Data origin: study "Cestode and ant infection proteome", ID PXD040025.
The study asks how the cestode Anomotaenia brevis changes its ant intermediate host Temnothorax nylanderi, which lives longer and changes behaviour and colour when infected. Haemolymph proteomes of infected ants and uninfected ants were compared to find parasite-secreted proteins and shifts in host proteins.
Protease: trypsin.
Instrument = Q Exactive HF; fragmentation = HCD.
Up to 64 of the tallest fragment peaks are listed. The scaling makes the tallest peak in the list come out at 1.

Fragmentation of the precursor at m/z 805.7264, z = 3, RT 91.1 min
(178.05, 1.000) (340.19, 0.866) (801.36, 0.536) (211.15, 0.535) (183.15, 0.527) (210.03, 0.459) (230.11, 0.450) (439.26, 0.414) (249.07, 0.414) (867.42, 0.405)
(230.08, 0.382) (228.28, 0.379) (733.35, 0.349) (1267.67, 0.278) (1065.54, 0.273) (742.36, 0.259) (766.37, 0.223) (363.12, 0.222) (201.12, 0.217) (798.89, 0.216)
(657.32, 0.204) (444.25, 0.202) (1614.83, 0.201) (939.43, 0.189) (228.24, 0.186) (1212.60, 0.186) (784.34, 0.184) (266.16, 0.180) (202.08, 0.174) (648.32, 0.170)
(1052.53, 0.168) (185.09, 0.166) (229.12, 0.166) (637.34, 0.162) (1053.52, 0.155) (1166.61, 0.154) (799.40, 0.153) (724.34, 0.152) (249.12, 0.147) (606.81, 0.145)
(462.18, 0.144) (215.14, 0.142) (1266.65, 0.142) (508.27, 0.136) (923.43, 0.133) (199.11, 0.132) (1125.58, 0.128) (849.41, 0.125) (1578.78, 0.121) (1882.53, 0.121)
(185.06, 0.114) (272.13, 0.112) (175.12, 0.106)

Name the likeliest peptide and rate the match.
#1 KHEELETPTFTTSIPIEVNDD: 99%

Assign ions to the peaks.
249.07 [y2] | 266.16 [b2] | 340.19 [int PIE] | 363.12 [y3] | 439.26 [int PIEV] | 462.18 [y4] | 606.81 [b10²⁺] | 637.34 [b5] | 648.32 [b11-H2O²⁺] | 657.32 [b11²⁺] | 742.36 [b13-H2O²⁺] | 766.37 [b6] | 784.34 [y7-NH3] | 798.89 [b14-H2O²⁺] | 799.40 [b14-NH3²⁺] | 801.36 [y7] | 849.41 [b7-H2O] | 867.42 [b7] | 1065.54 [b9] | 1212.60 [b10] | 1614.83 [b14]

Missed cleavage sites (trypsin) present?
Cleavage was missed after K1, for a total of 1.

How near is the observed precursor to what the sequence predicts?
The m/z should be 805.7236 in theory, so the error is +3.5 ppm.

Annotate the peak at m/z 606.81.
m/z 606.81 corresponds to b10²⁺, i.e. the first 10 residues (KHEELETPTF), charge 2+.

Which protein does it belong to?
Chloride intracellular channel exc-4 (LOC112458516, A0A6J1Q9E3, Temnothorax curvispinosus), residues 240 to 260.